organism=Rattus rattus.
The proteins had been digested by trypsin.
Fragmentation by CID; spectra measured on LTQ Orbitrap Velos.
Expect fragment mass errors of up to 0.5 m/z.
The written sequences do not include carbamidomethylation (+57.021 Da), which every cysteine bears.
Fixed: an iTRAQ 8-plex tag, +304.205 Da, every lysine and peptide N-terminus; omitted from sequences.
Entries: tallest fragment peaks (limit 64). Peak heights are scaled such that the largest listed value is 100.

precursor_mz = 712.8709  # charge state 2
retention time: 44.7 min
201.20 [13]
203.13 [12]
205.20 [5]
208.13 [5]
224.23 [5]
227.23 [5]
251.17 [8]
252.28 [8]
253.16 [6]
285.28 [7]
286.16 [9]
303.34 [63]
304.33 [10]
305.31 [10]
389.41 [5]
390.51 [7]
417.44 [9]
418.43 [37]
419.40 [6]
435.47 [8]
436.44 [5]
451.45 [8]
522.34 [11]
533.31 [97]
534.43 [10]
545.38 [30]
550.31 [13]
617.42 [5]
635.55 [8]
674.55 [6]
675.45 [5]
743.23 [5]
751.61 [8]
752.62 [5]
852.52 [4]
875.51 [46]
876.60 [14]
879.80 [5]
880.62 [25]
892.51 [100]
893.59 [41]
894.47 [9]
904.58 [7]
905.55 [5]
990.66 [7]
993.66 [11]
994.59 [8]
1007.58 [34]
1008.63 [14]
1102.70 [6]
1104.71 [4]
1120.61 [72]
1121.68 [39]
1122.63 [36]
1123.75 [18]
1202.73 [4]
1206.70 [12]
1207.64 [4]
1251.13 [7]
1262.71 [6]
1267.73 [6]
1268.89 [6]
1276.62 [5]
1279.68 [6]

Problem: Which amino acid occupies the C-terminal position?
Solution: Arginine, written R.

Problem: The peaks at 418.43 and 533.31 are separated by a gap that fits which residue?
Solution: A residue mass of 115.03, that of aspartate (D), matches the observed gap of 114.88.

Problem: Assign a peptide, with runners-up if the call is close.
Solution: LDW[Dioxidation]ELEQR, 90%

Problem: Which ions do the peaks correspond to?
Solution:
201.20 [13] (unassigned)
203.13 [12] (unassigned)
205.20 [5] (unassigned)
208.13 [5] (unassigned)
224.23 [5] (unassigned)
227.23 [5] (unassigned)
251.17 [8] (unassigned)
252.28 [8] (unassigned)
253.16 [6] (unassigned)
285.28 [7] (y_2-H2O)
286.16 [9] (unassigned)
303.34 [63] (y_2)
304.33 [10] (unassigned)
305.31 [10] (unassigned)
389.41 [5] (unassigned)
390.51 [7] (a_1)
417.44 [9] (unassigned)
418.43 [37] (b_1)
419.40 [6] (b_1 isotope)
435.47 [8] (unassigned)
436.44 [5] (unassigned)
451.45 [8] (unassigned)
522.34 [11] (unassigned)
533.31 [97] (b_2)
534.43 [10] (b_2 isotope)
545.38 [30] (y_4)
550.31 [13] (unassigned)
617.42 [5] (unassigned)
635.55 [8] (unassigned)
674.55 [6] (y_5)
675.45 [5] (unassigned)
743.23 [5] (unassigned)
751.61 [8] (b_3)
752.62 [5] (b_3 isotope)
852.52 [4] (a_4)
875.51 [46] (y_6-NH3)
876.60 [14] (y_6-NH3 isotope)
879.80 [5] (unassigned)
880.62 [25] (b_4)
892.51 [100] (y_6)
893.59 [41] (y_6 isotope)
894.47 [9] (unassigned)
904.58 [7] (unassigned)
905.55 [5] (unassigned)
990.66 [7] (unassigned)
993.66 [11] (b_5)
994.59 [8] (b_5 isotope)
1007.58 [34] (y_7)
1008.63 [14] (y_7 isotope)
1102.70 [6] (unassigned)
1104.71 [4] (b_6-H2O)
1120.61 [72] (unassigned)
1121.68 [39] (unassigned)
1122.63 [36] (unassigned)
1123.75 [18] (unassigned)
1202.73 [4] (unassigned)
1206.70 [12] (unassigned)
1207.64 [4] (unassigned)
1251.13 [7] (unassigned)
1262.71 [6] (unassigned)
1267.73 [6] (unassigned)
1268.89 [6] (unassigned)
1276.62 [5] (unassigned)
1279.68 [6] (unassigned)

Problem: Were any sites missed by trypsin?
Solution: No site was missed.

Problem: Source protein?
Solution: THO complex subunit 5 homolog (Thoc5, Q68FX7, Rattus norvegicus), residues 191 to 198.